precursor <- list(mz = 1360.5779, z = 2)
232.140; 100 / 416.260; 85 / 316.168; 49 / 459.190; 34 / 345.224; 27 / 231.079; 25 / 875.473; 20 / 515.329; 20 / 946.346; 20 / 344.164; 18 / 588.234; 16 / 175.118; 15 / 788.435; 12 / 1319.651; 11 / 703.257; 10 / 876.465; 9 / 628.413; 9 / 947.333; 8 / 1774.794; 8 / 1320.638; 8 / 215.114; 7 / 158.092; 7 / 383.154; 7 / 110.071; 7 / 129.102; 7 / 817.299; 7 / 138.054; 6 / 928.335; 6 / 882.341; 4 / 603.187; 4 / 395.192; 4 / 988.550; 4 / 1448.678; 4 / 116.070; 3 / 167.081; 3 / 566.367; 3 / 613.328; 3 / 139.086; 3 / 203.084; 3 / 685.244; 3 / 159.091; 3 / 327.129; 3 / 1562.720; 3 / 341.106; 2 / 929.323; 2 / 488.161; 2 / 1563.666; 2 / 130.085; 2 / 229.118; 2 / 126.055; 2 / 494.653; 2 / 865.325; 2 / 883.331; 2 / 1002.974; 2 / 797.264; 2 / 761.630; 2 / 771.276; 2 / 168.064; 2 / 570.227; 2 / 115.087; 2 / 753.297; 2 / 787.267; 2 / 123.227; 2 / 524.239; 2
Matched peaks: 158.092 y1-NH3, 175.118 y1, 203.084 a2, 215.114 y2-NH3, 229.118 int. LD, 231.079 b2, 232.140 y2, 316.168 a3, 327.129 int. PDN, 344.164 b3, 345.224 y3, 416.260 y4, 459.190 b4, 488.161 int. EDNE, 515.329 y5, 570.227 b5-H2O, 588.234 b5, 628.413 y6, 685.244 b6-H2O, 703.257 b6, 788.435 y7, 817.299 b7, 875.473 y8, 928.335 b8-H2O, 929.323 b8-NH3, 946.346 b8, 988.550 y9, 1319.651 y12, 1448.678 y13, 1562.720 y14, 1774.794 y16
Rank 1: (ac)-MGLDEDNEPDNEGC(cam)NLSC(cam)LVAIGR (confidence 85%) / other (confidence 15%)
Error: -4.1 ppm; Matched intensity: 82%; Bonds covered: 19 of 23; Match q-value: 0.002; Protein's organism: Homo sapiens; Observed mass: 2719.141 Da

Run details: Sample: Homo sapiens. Proteins were cut into peptides with trypsin. Instrument: Q Exactive, HCD.